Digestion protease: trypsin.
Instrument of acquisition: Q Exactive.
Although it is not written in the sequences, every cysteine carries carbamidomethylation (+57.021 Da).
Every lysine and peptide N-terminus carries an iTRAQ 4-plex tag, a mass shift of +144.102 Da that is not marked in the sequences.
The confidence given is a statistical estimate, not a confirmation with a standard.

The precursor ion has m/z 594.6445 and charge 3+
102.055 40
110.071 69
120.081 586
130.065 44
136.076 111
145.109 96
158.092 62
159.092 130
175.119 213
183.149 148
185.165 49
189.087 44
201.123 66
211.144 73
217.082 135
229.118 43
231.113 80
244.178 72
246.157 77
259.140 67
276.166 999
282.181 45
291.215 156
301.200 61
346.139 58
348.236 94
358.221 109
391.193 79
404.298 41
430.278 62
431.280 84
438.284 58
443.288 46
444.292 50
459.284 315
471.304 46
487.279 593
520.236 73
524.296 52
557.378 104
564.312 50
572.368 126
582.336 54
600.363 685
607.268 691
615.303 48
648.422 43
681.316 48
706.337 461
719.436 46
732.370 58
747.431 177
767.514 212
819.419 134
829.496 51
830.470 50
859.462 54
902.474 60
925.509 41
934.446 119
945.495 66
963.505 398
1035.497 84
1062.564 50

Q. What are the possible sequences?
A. VGWIFTDLVSEDTR, probability 0.99

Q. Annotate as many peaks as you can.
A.
- y1, 175.119
- y2, 276.166
- y3, 391.193
- y4, 520.236
- y5, 607.268
- y6, 706.337
- y7, 819.419
- y8, 934.446
- y9, 1035.497
- b1, 244.178
- b2, 301.200
- b3, 487.279
- b4, 600.363
- b5, 747.431
- b7, 963.505
- y1-NH3, 158.092
- y2-NH3, 259.140
- b6-H2O, 830.470
- b7-H2O, 945.495
- a3, 459.284
- a4, 572.368
- a5, 719.436
- internal TD-CO, 189.087
- internal DL-CO, 201.123
- internal TD, 217.082
- internal DL, 229.118
- Imm-E, 102.055
- Imm-F, 120.081
- Imm-W, 159.092
- cleaved tag, 145.109

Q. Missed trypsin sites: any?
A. No, none.

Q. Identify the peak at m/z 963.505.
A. Peak m/z 963.505 -> b7: the first 7 residues (VGWIFTD), charge 1+.